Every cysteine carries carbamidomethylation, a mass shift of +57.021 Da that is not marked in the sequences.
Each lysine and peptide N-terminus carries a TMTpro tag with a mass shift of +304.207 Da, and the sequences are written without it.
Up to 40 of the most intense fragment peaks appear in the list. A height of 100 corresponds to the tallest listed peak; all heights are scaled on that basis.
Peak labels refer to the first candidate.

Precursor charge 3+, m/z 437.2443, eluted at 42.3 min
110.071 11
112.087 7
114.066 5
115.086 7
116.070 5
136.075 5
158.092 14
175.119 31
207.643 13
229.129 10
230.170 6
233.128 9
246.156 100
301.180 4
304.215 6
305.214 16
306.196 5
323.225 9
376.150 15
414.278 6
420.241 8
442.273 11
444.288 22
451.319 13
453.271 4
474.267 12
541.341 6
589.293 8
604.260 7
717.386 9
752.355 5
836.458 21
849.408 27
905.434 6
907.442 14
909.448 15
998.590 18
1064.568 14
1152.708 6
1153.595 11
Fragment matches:
y1 +R 175.119
y2 +A 246.156
y4 +LD 474.267
y5 +D 589.293
y6 +Y 752.355
y7 +P 849.408
b4 836.458
b6 +LD 1064.568
y1-NH3 158.092
y2-NH3 229.129
b2-NH3 541.341
PYD internal 376.150
PYDLD internal 604.260
R-NH3 immonium 112.087
Y immonium 136.075
cleaved tag 305.214
Leading candidate: RPYDLDAR, 99%
Mods: only the fixed ones
Formula: C51[13C]7H93N15[15N]2O17
Mass error: -0.0 ppm
Intensity explained: 57%
Backbone bonds with an ion: 6 of 7
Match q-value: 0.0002
Source protein: Scaffold attachment factor B2 (Safb2, Q80YR5)
Order not fixed by the main ion series: L5-D6

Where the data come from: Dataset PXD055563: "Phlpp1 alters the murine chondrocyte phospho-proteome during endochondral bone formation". The sample originates from Mus musculus. The sample: material: chondrocytes; extract: total protein (unenriched); fraction: 09. The proteins had been digested by trypsin. The instrument used was Orbitrap Fusion Lumos.